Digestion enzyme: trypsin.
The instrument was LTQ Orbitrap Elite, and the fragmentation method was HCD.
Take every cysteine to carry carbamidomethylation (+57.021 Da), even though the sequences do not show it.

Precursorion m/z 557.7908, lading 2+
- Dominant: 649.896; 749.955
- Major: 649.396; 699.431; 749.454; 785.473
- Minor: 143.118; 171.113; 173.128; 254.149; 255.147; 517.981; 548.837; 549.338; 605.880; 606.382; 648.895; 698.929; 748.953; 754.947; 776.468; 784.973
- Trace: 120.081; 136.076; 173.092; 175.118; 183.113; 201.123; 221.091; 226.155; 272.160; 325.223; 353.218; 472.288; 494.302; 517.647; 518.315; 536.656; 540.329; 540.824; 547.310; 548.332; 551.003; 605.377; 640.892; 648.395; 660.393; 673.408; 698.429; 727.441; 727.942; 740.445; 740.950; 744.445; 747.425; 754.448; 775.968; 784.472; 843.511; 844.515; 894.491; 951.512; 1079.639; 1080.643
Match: YGFSILETGK, strong
Modifications: none | Calculated mass: 1113.5706 Da | Precursor mass error: -3.2 ppm | Backbone bonds with an ion: 5 of 9 | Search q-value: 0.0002 | Neutral mass: 1113.567 Da
Ions assigned: 120.081: Imm-F; 136.076: Imm-Y; 221.091: b2; 547.310: y5; 660.393: y6; 747.425: y7; 894.491: y8; 951.512: y9